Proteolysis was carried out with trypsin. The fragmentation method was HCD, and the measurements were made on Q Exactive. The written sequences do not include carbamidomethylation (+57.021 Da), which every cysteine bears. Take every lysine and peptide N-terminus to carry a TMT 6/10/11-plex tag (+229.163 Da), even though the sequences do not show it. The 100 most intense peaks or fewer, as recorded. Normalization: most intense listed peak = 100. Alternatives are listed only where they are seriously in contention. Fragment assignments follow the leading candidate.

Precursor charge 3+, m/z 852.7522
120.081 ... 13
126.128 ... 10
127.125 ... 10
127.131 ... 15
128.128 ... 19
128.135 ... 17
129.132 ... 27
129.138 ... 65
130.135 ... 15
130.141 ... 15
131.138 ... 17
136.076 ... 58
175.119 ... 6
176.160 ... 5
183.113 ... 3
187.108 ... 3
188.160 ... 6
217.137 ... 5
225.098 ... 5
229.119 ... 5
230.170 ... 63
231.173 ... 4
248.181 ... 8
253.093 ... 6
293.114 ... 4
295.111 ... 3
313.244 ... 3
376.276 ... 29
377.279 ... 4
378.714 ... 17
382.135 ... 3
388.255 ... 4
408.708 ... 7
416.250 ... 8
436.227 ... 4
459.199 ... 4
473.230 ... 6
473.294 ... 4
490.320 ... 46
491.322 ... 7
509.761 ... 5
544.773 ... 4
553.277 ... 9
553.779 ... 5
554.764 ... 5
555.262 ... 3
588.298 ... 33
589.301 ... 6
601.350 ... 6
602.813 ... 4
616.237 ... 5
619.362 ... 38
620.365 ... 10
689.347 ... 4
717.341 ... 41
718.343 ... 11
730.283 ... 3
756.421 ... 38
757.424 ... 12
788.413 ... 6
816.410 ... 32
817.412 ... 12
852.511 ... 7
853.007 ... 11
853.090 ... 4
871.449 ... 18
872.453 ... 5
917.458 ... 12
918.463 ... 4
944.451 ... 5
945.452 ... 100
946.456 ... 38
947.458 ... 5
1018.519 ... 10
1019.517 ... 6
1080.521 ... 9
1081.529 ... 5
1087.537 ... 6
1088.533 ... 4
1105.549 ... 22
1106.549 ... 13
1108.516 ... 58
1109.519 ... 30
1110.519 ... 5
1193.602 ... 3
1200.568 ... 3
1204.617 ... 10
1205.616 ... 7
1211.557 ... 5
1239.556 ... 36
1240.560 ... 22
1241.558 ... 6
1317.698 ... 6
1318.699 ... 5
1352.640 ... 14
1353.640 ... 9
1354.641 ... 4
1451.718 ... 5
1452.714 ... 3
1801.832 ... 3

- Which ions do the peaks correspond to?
  b6 945.452, tag reporter 129.138, intact tag 230.170, Y immonium 136.076, b7 1108.516, y2 490.320, b4 717.341, y3 619.362, b6 isotope 946.456, y4 756.421, b8 1239.556, b3 588.298, b5 816.410, b7 isotope 1109.519, y1 376.276, tag reporter 129.132, y7 1105.549, b8 isotope 1240.560, tag reporter 128.128, y5 871.449, y4^2+ 378.714, tag reporter 131.138, tag reporter 128.135, tag reporter 127.131, tag reporter 130.141, tag reporter 130.135, b9 1352.640, y7 isotope 1106.549, F immonium 120.081, y4 isotope 757.424, a6 917.458, b5 isotope 817.412, b4 isotope 718.343, tag reporter 126.128, y6 1018.519, y3 isotope 620.365, y8 1204.617, tag reporter 127.125, b9 isotope 1353.640, a7 1080.521, y7^2+ 553.277, b1 416.250, y2 isotope 491.322, y8 isotope 1205.616, a5 788.413, b3 isotope 589.301, y3-H2O 601.350, int. DH 253.093, y9 1317.698, y6 isotope 1019.517, y7-H2O 1087.537, b8 2nd isotope 1241.558, b6 2nd isotope 947.458, a7 isotope 1081.529, b10 1451.718, a8 1211.557, y6^2+ 509.761, y7^2+ isotope 553.779, int. DH-CO 225.098, int. EV 229.119, y5 isotope 872.453, b7 2nd isotope 1110.519, y9 isotope 1318.699, a1 388.255, y7-H2O isotope 1088.533, intact tag isotope 231.173, y5^2+ 436.227, a4 689.347, a6 isotope 918.463, y1 isotope 377.279, y8^2+ 602.813, y2-NH3 473.294, int. EY 293.114, b9 2nd isotope 1354.641, int. YM 295.111, b10 isotope 1452.714, int. VS 187.108, int. DHE 382.135

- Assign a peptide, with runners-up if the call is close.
  1. WGDEVEYMLVSFDHENK: 99%

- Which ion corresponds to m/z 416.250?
  The m/z 416.250 peak is b1, meaning the first residue (W), charge 1+.

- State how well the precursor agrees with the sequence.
  Theoretical m/z 852.7542; mass error -2.4 ppm.

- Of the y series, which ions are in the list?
  y1, y2, y3, y4, y5, y6, y7, y8 and y9.

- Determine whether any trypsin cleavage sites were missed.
  None were missed.